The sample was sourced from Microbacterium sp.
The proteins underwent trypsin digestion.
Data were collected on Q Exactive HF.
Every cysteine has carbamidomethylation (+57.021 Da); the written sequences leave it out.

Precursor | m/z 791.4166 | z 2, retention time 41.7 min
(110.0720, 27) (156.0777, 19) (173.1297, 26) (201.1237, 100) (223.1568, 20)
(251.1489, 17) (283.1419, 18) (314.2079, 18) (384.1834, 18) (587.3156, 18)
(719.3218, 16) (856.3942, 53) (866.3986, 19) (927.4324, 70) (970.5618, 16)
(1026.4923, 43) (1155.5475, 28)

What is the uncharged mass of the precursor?
With 1.00728 as the proton mass, (m/z − 1.00728) × 2 = 1580.819 Da.

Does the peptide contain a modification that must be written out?
Modifications to report: none.

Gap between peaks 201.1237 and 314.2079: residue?
They sit 113.0842 apart, and that matches leucine or isoleucine (L/I) (residue mass 113.0841).

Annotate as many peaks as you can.
110.0720: imm. H, 173.1297: a2, 201.1237: b2, 314.2079: b3, 719.3218: y7, 856.3942: y8, 927.4324: y9, 1026.4923: y10, 1155.5475: y11

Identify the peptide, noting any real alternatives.
TVLLEVAHADAESAR, 99%

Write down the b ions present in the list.
b2 and b3.

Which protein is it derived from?
DNA 3'-5' helicase (PWF71_12665, A0AAJ5SKJ6, Microbacterium maritypicum), residues 13 to 27 (other genes whose proteins hold it: 2).

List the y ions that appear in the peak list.
y7, y8, y9, y10 and y11.